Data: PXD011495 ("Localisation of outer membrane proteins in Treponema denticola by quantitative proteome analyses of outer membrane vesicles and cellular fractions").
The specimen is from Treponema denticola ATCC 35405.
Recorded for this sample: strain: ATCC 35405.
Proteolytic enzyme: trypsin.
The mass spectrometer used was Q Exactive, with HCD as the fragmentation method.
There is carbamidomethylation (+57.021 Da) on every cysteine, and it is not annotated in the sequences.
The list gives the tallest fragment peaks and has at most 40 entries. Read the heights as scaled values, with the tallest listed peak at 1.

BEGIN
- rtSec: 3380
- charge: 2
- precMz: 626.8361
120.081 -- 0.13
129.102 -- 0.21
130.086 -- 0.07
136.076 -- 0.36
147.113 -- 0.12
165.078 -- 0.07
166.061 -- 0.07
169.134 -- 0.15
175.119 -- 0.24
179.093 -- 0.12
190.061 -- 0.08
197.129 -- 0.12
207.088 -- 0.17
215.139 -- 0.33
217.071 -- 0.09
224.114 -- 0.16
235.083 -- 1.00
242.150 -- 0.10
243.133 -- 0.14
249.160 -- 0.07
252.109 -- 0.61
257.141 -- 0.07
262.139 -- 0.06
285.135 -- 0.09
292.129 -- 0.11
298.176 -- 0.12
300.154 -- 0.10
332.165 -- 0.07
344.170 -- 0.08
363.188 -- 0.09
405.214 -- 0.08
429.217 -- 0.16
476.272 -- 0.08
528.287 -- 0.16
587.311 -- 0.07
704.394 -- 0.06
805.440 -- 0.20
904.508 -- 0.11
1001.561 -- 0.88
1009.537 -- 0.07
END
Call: NHPVTMVIWR - near certain, 99%
Elemental formula: C57H89N17O13S | Theoretical neutral mass: 1251.6546 Da | Precursor mass error: +2.4 ppm | Bonds covered: 5 of 9 | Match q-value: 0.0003 | Source protein: Conserved domain protein (TDE_0572, Q73Q71) | Location: 166-175 | Taxon: Treponema denticola
Fragment ions: y1 (175.119), y5 (704.394), y6 (805.440), y7 (904.508), y8 (1001.561), b2 (252.109), y2-NH3 (344.170), b2-NH3 (235.083), a2 (224.114), PV-CO internal (169.134), PV internal (197.129), PVT internal (298.176), VTM internal (332.165), PVTM internal (429.217), PVTMV internal (528.287)